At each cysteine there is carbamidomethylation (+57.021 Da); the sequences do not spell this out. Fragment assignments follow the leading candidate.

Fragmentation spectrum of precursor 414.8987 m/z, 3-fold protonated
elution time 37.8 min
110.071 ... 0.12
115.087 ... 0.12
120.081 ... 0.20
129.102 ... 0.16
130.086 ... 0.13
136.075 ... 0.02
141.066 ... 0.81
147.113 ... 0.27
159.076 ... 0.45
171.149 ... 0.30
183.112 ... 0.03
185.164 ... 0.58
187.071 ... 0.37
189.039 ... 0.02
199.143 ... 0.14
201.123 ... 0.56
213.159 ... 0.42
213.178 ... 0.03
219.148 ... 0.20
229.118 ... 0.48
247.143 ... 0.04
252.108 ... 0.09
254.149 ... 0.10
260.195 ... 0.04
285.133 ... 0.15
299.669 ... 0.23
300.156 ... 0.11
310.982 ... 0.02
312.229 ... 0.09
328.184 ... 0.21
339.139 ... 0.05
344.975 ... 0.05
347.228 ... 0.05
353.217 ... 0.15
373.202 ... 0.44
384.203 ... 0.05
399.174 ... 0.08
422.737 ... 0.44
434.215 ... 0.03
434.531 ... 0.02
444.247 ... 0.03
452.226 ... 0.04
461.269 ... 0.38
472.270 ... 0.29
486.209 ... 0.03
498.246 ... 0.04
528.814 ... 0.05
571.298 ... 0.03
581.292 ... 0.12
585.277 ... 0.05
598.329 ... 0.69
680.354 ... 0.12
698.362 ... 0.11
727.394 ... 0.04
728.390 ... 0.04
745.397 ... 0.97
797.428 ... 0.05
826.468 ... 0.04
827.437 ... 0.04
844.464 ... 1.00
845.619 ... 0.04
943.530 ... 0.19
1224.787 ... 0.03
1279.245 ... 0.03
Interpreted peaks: {"y_1": 147.11, "y_2": 260.20, "y_3": 347.23, "y_4": 461.27, "y_5": 598.33, "y_5^2": 299.67, "y_6": 745.40, "y_6^2": 373.20, "y_7": 844.46, "y_7^2": 422.74, "y_8": 943.53, "y_8^2": 472.27, "y_9^2": 528.81, "b_2": 187.07, "b_3": 300.16, "y_1-H2O": 129.10, "y_1-NH3": 130.09, "y_4-NH3": 444.25, "y_7-NH3": 827.44, "a_2": 159.08, "internal-VV-CO": 171.15, "internal-SL-H2O": 183.11, "internal-LV-CO": 185.16, "internal-VV": 199.14, "internal-SL": 201.12, "internal-LV": 213.16, "internal-VF-CO": 219.15, "internal-DL": 229.12, "internal-VF": 247.14, "internal-HN": 252.11, "internal-FH": 285.13, "internal-LVV": 312.23, "internal-DLV": 328.18, "internal-HNS": 339.14, "internal-VFH": 384.20, "internal-FHN": 399.17, "internal-HNSL": 452.23, "internal-FHNS": 486.21, "internal-VFHN": 498.25, "H immonium": 110.07, "F immonium": 120.08}
Proposed peptide: ADLVVFHNSLK 0.99
PTMs: none
Calculated monoisotopic mass: 1241.6768 Da
Precursor mass error: -2.0 ppm
Matched intensity: 83%
Bonds covered: 9 of 10
Source protein: 2'-5'-oligoadenylate synthase 2 (OAS2, P29728)
Organism: Homo sapiens

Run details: Species sampled: Homo sapiens. Fragmented using HCD.